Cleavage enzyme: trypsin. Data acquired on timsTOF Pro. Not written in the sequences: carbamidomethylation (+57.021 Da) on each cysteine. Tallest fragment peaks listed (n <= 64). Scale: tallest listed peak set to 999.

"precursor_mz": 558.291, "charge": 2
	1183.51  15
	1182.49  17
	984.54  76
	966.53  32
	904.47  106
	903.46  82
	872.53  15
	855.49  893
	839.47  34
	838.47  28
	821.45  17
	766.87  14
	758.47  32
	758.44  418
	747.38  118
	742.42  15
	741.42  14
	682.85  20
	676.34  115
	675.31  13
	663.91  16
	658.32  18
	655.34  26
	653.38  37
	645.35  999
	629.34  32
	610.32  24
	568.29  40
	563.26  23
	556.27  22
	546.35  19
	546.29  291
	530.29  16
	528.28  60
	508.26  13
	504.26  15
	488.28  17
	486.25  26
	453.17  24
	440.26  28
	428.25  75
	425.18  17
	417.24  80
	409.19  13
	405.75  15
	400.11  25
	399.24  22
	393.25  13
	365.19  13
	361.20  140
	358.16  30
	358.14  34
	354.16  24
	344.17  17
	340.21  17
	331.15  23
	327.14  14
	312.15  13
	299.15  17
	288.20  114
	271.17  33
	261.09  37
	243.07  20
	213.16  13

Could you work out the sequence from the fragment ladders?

Precursor m/z 558.291, charge 2+, neutral mass 1114.567 Da.

y ladder (C-terminus first), start = water + proton (19.018):
y2 288.20: +269.18 = perhaps L/I + R (order unknown)
y3 417.24: +129.04 = E
y4 546.29: +129.05 = E
y5 645.35: +99.06 = V
y6 758.44: +113.09 = L/I
y7 855.49: +97.05 = P
y8 984.54: +129.05 = E
The whole peptide (MH+) lies 131.03 above the last y ion, matching M

For the b series, read from the N-terminus and start from a proton (1.007):
b2 261.09: +260.08 = perhaps E + M (order unknown)
b3 358.14: +97.05 = P

Putting the steps together: MEPLVEE[269.18]. This is not a full sequence. Mass does not tell L from I, so L stands for either.

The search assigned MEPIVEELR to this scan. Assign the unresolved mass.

Gap 269.18 -> LR (269.185)
The peptide's calculated mass is 1114.569 Da.

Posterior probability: 99%
Fragment ions: y(5) 645.35 | y(7) 855.49 | y(6) 758.44 | y(4) 546.29 | y(2) 288.20 | y(3) 417.24 | y(8) 984.54 | y(7)(2+) 428.25 | y(4)-H2O 528.28 | int. PIVEE 568.29 | b(2) 261.09 | b(3) 358.14 | y(2)-NH3 271.17 | y(8)-H2O 966.53 | y(7)-NH3 838.47 | y(3)-H2O 399.24 | int. IV 213.16